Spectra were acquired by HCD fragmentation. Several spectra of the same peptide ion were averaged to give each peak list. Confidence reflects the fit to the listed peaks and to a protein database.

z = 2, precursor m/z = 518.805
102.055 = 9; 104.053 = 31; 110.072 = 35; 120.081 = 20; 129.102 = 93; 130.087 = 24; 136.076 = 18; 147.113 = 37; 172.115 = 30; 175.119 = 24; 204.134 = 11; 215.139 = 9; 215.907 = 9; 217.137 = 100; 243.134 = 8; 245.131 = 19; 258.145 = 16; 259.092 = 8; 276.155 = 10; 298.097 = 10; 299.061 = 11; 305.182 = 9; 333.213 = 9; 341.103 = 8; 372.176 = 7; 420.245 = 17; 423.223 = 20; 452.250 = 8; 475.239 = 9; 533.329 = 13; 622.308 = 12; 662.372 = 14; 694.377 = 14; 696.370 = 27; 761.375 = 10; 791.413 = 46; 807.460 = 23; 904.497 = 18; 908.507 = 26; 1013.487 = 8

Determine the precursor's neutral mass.
1035.595 Da [(m/z − 1.00728) × 2].

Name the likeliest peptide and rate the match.
1) KTLSAIFEK 99%

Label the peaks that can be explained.
147.113 y1; 276.155 y2; 423.223 y3; 694.377 y6; 807.460 y7; 908.507 y8; 129.102 y1-H2O; 130.087 y1-NH3; 258.145 y2-H2O; 102.055 E immonium; 120.081 F immonium

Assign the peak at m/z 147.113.
Identity of m/z 147.113: y1 - the last residue (K), charge 1+.